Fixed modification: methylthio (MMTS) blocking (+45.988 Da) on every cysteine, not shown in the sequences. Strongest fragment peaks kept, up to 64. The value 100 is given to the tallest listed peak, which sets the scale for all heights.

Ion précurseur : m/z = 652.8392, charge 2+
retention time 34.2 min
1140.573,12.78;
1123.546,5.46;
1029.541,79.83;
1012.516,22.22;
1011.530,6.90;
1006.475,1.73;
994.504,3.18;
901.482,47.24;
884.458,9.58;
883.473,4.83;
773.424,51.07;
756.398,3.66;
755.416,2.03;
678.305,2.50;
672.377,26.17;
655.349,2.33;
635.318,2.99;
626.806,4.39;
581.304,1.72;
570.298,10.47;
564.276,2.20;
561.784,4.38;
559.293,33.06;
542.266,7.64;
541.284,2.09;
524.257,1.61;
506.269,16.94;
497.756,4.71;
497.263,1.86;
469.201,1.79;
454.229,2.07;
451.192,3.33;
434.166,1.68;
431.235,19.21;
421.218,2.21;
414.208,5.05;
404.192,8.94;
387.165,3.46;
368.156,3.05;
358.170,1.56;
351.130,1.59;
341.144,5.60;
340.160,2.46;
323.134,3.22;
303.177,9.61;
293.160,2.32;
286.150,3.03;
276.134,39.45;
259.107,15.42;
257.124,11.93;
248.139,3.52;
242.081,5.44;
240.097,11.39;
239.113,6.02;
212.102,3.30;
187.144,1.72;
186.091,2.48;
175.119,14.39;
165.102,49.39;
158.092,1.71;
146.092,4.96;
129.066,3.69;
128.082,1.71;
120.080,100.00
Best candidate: FQQQTLQQQR
Assignment confidence: 0.99
Modifications: none
Precursor mass error: +0.4 ppm
Backbone bonds with an ion: 8 of 9
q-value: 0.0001
Identified fragments: 120.080 = immonium F, 158.092 = y1-NH3, 175.119 = y1, 248.139 = a2, 257.124 = int(QQ), 259.107 = b2-NH3, 276.134 = b2, 286.150 = y2-NH3, 303.177 = y2, 340.160 = int(QQT-H2O), 358.170 = int(QQT), 387.165 = b3-NH3, 404.192 = b3, 414.208 = y3-NH3, 431.235 = y3, 506.269 = y8-H2O^2+, 541.284 = y4-H2O, 542.266 = y4-NH3, 559.293 = y4, 570.298 = y9-H2O^2+, 655.349 = y5-NH3, 672.377 = y5, 755.416 = y6-H2O, 756.398 = y6-NH3, 773.424 = y6, 883.473 = y7-H2O, 884.458 = y7-NH3, 901.482 = y7, 1011.530 = y8-H2O, 1012.516 = y8-NH3, 1029.541 = y8, 1140.573 = y9-NH3

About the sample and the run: The sample was prepared from Marchantia polymorpha. The protein sample was treated with trypsin for digestion. The fragmentation method was HCD, and the measurements were made on Orbitrap Exploris 480.